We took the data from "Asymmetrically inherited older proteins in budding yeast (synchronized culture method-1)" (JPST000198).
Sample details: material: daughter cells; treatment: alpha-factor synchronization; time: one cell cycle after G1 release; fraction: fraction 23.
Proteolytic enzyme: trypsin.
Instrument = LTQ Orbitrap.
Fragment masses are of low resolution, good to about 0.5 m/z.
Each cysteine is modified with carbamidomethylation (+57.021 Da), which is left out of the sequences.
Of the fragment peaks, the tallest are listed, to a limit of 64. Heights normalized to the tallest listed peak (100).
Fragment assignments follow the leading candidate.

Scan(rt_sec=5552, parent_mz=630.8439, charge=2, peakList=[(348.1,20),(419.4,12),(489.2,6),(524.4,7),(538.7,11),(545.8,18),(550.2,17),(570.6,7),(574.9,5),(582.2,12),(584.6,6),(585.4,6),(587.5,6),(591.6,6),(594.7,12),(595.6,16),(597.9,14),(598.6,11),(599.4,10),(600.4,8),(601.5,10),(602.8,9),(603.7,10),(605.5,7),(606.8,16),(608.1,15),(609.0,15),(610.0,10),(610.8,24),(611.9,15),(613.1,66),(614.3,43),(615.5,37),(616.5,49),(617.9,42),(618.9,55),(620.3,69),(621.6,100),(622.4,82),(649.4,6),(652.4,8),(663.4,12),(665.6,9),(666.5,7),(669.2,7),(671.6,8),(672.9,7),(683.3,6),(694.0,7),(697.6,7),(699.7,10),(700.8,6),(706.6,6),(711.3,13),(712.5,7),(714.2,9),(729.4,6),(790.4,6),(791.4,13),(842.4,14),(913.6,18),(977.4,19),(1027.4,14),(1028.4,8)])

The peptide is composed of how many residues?
It has 11 residues.

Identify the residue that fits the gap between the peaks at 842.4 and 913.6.
Gap of 71.2 observed, consistent with residue mass 71.0 for alanine (A).

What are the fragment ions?
348.1 [y3]; 550.2 [y5]; 663.4 [y6]; 791.4 [y7]; 977.4 [y8]; 489.2 [y8²⁺]; 545.8 [y9²⁺]; 711.3 [b6]; 842.4 [b7]; 913.6 [b8]; 1027.4 [b9]; 621.6 [prec-H2O²⁺]; 712.5 [b6 M+1]; 1028.4 [b9 M+1]

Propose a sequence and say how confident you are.
1. GIIWQLMANSK (near certain)

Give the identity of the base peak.
m/z 621.6: prec-H2O²⁺, the whole peptide after loss of water.

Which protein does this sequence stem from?
GTPase-activating protein GYP5 (GYP5, Q12344), residues 458 to 468.

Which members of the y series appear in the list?
y3, y5, y6, y7, y8 and y9.

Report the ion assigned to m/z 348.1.
Ion y3 is the peak at m/z 348.1: the last 3 residues (NSK), charge 1+.